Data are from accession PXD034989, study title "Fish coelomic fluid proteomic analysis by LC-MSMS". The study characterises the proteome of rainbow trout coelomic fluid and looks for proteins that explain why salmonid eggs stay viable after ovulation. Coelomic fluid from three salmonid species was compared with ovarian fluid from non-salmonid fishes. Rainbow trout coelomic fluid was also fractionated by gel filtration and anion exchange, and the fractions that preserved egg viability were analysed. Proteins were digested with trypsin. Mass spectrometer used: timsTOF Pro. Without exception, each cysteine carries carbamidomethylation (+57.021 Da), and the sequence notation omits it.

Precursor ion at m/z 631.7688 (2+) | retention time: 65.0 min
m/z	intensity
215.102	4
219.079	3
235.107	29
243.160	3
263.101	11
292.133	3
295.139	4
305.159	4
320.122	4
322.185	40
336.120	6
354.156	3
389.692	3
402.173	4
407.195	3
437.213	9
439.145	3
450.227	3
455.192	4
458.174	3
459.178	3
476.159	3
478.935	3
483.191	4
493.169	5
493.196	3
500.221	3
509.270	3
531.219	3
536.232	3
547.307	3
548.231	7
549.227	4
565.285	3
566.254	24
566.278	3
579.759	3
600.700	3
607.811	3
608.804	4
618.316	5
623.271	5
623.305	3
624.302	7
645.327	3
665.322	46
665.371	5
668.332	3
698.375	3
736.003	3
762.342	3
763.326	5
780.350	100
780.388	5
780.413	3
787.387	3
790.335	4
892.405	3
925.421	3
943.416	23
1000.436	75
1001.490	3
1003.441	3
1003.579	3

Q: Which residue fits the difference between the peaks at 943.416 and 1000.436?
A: It works out to 57.020, which fits glycine (G) (residue mass 57.021).

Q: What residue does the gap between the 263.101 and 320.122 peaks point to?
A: The peaks are 57.021 apart, matching glycine (G) with residue mass 57.021.

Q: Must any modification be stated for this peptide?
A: No, nothing to report.

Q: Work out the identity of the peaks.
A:
mz,ion
322.185,y2
437.213,y3
566.254,y4
665.322,y5
780.350,y6
943.416,y7
1000.436,y8
263.101,b2
320.122,b3
483.191,b4
305.159,y2-NH3
549.227,y4-NH3
762.342,y6-H2O
763.326,y6-NH3
235.107,a2
455.192,a4
215.102,internal DV
336.120,internal GYD

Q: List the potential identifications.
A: DFGYDVEDFR
Match confidence: almost certain, 99%

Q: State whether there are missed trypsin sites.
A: There are none.

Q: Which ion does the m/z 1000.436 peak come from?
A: m/z 1000.436 is assigned as y8, that is, the last 8 residues (GYDVEDFR), charge 1+.

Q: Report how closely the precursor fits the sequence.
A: The calculated m/z is 631.7698, so the error is -1.6 ppm.

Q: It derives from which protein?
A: Amino acid transporter heavy chain SLC3A1 (EOD39_0172, A0A444UH08, Acipenser ruthenus), residues 172 to 181; the same sequence is also encoded elsewhere (other genes: 14).